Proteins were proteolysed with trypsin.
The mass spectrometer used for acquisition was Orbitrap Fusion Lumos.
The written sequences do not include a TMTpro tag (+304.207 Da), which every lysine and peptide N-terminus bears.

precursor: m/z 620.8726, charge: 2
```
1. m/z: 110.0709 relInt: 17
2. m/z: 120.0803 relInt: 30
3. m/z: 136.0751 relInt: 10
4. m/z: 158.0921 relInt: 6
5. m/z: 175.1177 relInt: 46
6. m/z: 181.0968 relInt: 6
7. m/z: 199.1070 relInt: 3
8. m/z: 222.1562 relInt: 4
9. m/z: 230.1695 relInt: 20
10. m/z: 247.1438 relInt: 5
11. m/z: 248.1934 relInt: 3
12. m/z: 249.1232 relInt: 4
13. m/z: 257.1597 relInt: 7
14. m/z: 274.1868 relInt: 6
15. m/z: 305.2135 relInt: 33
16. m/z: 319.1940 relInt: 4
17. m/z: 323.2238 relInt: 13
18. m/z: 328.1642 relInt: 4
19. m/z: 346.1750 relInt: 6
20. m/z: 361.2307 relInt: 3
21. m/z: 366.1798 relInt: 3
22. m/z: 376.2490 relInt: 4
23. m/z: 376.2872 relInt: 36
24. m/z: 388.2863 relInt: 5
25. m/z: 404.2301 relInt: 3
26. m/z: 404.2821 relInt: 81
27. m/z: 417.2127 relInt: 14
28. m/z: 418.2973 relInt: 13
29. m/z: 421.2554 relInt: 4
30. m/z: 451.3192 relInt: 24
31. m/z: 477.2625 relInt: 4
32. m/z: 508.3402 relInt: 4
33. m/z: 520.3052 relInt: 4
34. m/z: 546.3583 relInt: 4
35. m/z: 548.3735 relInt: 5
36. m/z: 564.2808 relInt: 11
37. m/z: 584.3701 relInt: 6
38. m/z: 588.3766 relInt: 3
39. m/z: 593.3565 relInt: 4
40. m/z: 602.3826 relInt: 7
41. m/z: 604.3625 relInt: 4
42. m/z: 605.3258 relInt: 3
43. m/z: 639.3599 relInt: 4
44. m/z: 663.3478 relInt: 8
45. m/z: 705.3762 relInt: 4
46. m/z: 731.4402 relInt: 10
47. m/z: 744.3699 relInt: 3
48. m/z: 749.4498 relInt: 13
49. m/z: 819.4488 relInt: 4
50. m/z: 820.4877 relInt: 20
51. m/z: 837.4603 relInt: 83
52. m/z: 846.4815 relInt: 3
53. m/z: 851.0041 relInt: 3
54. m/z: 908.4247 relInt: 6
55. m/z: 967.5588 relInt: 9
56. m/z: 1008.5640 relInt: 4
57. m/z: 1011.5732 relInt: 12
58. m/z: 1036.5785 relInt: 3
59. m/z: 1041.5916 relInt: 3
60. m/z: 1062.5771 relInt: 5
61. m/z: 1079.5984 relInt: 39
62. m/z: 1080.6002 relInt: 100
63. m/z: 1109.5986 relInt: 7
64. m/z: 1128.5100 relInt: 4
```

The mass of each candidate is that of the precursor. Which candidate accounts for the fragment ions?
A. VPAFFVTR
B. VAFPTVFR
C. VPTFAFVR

C (VPTFAFVR).

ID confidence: 0.99
Assigned peaks: 120.0803 [Imm-F], 158.0921 [y1-NH3+], 175.1177 [y1+], 181.0968 [internal-PT-H2O], 199.1070 [internal-PT], 247.1438 [internal-FV], 249.1232 [internal-TF], 257.1597 [y2-NH3+], 274.1868 [y2+], 305.2135 [tag ion], 328.1642 [internal-PTF-H2O], 346.1750 [internal-PTF], 366.1798 [internal-FAF], 376.2872 [a1+], 404.2301 [y3-NH3+], 404.2821 [b1+], 417.2127 [internal-PTFA], 421.2554 [y3+], 564.2808 [internal-PTFAF], 584.3701 [b3-H2O+], 602.3826 [b3+], 639.3599 [y5+], 663.3478 [internal-PTFAFV], 731.4402 [b4-H2O+], 749.4498 [b4+], 819.4488 [y7-H2O+], 820.4877 [b5+], 837.4603 [y7+], 967.5588 [b6+]